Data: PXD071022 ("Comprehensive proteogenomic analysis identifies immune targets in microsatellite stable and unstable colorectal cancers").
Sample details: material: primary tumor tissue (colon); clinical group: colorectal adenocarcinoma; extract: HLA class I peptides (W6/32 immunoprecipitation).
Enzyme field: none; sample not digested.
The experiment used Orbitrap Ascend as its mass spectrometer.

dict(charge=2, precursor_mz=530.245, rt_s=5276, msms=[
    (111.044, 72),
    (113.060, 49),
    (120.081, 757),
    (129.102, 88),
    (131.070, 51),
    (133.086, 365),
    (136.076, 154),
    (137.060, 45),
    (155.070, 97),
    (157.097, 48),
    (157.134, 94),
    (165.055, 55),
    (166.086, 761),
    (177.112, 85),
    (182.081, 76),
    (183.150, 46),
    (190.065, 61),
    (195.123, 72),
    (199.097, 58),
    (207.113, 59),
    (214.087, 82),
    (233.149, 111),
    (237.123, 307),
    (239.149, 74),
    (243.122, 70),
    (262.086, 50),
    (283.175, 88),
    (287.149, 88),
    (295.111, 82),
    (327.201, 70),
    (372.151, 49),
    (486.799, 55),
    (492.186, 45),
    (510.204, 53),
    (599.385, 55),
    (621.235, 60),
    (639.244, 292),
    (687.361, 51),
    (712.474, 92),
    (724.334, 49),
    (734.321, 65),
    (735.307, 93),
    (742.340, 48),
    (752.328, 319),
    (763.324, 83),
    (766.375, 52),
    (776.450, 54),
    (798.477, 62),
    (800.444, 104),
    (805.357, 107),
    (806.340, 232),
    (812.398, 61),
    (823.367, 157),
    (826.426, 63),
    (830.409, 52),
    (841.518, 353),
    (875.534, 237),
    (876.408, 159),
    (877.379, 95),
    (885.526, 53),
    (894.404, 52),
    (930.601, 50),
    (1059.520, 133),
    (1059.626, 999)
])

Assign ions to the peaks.
imm(F)	120.081
y_1	166.086
y_2	237.123
M[Oxidation]N internal	262.086
b_2	295.111
b_4	510.204
b_5-H2O	621.235
b_5	639.244
a_6	724.334
b_6-H2O	734.321
b_6-NH3	735.307
b_6	752.328
b_7-H2O	805.357
b_7-NH3	806.340
b_7	823.367
b_8-CH4SO	830.409
b_8-NH3	877.379
b_8	894.404

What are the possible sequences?
FM[Oxidation]NTELAAF
Chance of being right: 0.99

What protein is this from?
Protein S100-A11 (S100A11, P31949), residues 42 to 50.

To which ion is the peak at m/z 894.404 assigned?
The signal at m/z 894.404 is annotated b_8: the first 8 residues (FMNTELAA), charge 1+.